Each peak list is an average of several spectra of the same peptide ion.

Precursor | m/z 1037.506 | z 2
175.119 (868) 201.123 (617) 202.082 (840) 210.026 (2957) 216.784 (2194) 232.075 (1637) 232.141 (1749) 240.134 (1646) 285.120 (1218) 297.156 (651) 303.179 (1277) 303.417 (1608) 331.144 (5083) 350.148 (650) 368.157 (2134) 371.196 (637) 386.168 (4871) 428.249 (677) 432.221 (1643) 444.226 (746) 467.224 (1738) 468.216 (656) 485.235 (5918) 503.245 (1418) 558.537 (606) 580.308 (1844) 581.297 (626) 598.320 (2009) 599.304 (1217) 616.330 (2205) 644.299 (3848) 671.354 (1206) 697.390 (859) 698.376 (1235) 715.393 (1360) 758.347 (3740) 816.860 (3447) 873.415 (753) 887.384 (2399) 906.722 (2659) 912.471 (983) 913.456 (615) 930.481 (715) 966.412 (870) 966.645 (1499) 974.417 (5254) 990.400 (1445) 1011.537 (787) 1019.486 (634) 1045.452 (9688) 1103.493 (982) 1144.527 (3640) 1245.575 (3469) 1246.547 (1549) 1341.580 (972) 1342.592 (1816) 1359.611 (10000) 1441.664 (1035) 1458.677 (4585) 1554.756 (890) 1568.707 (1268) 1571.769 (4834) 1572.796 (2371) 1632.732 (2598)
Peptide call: NSTTVLVNTVASENPDEAGR (prob. 99%)
Mods: none
Elemental formula: C84H140N26O35
Matched intensity: 67%
Stretches of unproven order: N1-S2, T3-V5, P15-D16
Ion assignments:
mz,ion
175.119,y1
232.141,y2
303.179,y3
432.221,y4
644.299,y6
758.347,y7
887.384,y8
974.417,y9
1045.452,y10
1144.527,y11
1245.575,y12
1359.611,y13
1458.677,y14
1571.769,y15
202.082,b2
503.245,b5
616.330,b6
715.393,b7
930.481,b9
1342.592,y13-NH3
1441.664,y14-NH3
1554.756,y15-NH3
285.120,b3-H2O
386.168,b4-H2O
485.235,b5-H2O
598.320,b6-H2O
599.304,b6-NH3
697.390,b7-H2O
698.376,b7-NH3
912.471,b9-H2O
913.456,b9-NH3
1011.537,b10-H2O
201.123,internal TV
428.249,internal LVNT
1572.796,y15 isotope

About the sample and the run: The sample material stems from Escherichia coli. Fragmentation by HCD.